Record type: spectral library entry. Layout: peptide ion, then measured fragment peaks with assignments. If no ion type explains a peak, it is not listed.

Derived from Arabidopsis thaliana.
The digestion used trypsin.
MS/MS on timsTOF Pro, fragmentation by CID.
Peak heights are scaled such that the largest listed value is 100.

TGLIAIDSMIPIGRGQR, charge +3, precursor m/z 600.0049
272.167; 5 (b3+) | 456.279; 2 (b5+) | 514.298; 4 (y9++) | 557.820; 4 (y10++) | 569.369; 9 (b6+) |
594.339; 8 (precursor-NH3+++) | 671.874; 38 (y12++) | 672.376; 40 (y12++ isotope) | 763.940; 78 (y14++) | 783.473; 6 (y7+) |
1229.659; 57 (y11+) | 1413.787; 100 (y13+) | 1639.942; 15 (y15+)
Confidence: confident, 99%